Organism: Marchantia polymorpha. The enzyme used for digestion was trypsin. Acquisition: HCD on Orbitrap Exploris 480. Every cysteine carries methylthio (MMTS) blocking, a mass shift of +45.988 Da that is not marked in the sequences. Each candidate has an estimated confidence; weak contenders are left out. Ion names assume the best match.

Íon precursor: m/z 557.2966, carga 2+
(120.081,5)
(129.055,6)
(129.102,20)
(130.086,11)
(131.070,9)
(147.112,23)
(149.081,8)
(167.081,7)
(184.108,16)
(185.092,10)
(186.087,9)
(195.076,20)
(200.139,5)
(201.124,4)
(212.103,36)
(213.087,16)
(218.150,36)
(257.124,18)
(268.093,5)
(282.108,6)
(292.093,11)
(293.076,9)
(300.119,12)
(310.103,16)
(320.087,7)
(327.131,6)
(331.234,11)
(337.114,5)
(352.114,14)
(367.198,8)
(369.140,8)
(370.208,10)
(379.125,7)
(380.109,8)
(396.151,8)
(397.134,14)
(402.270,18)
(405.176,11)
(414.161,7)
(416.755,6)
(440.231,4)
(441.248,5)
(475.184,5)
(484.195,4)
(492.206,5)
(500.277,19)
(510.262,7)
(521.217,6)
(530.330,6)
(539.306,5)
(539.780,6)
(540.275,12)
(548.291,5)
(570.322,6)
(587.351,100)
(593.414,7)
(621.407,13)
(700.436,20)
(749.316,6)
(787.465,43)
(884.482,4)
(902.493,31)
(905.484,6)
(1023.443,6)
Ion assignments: y1+ 147.112 | y2+ 218.150 | y3+ 331.234 | y4+ 402.270 | y5+ 530.330 | y6+ 587.351 | y7+ 700.436 | y8+ 787.465 | y9+ 902.493 | y10++ 500.277 | b2+ 212.103 | b3+ 327.131 | b4+ 414.161 | y1-H2O+ 129.102 | y1-NH3+ 130.086 | y2-H2O+ 200.139 | y2-NH3+ 201.124 | y6-NH3+ 570.322 | y9-H2O+ 884.482 | b2-NH3+ 195.076 | b3-NH3+ 310.103 | b4-H2O+ 396.151 | b4-NH3+ 397.134 | a2+ 184.108 | parent-H2O++ 548.291 | internal PN(+0.98)-CO 185.092 | internal GQ 186.087 | internal PN(+0.98) 213.087 | internal GQA 257.124 | internal PN(+0.98)S-H2O 282.108 | internal PN(+0.98)S 300.119 | internal IGQA 370.208
Proposed peptide: NPN(+0.98)SIGQAIAK
ID confidence: near certain
Mass error: -3.5 ppm; Explained intensity: 71%; Backbone bonds with an ion: 10 of 10; From protein: arginine--tRNA ligase (AXG93_3459s1170, A0A176W4C6); Organism: Marchantia polymorpha